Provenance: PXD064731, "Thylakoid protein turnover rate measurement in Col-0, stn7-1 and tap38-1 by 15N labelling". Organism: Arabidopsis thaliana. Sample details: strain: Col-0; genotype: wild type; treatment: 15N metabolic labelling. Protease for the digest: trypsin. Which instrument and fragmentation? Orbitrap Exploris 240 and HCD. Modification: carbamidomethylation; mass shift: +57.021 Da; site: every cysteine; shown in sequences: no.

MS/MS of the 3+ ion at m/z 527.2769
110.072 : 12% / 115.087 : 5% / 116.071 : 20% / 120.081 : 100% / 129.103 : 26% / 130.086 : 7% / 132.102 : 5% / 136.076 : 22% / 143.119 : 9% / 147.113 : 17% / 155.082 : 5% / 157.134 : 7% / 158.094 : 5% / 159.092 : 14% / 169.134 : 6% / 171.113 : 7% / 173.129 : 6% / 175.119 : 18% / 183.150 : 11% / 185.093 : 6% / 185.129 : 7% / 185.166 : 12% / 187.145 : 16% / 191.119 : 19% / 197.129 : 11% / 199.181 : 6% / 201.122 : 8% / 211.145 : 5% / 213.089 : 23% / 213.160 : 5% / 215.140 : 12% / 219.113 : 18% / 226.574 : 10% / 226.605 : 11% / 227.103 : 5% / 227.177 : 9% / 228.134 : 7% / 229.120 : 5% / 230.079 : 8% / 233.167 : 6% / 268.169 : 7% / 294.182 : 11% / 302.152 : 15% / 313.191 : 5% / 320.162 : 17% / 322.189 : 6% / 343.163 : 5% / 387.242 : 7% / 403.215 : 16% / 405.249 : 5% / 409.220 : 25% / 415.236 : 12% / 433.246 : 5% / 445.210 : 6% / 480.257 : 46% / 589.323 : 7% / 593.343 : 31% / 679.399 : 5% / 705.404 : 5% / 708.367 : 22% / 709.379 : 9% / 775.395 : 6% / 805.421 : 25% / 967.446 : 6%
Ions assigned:
- 175.119: y(1)
- 322.189: y(2)
- 409.220: y(3)
- 480.257: y(4)
- 593.343: y(5)
- 708.367: y(6)
- 805.421: y(7)
- 403.215: y(7) 2+
- 219.113: b(2)
- 320.162: b(3)
- 433.246: b(4)
- 775.395: b(7)
- 158.094: y(1)-NH3
- 302.152: b(3)-H2O
- 415.236: b(4)-H2O
- 191.119: a(2)
- 405.249: a(4)
- 157.134: int(LA-CO)
- 185.093: int(DP-CO)
- 185.129: int(LA)
- 187.145: int(TI-CO)
- 197.129: int(TI-H2O)
- 199.181: int(IL-CO)
- 201.122: int(DL-CO)
- 213.089: int(DP)
- 215.140: int(TI)
- 227.177: int(IL)
- 228.134: int(LN)
- 229.120: int(DL)
- 230.079: int(ND)
- 343.163: int(LND)
- 120.081: F immonium
Proposed peptide: FATILNDPDLASFR [99%]
Mods: none
Molecular formula: C72H110N18O22
Theoretical neutral mass: 1578.8042 Da
Mass error: +2.9 ppm
Intensity explained: 64%
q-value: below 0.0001
Order not fixed by the main ion series: F1-A2, L5-D7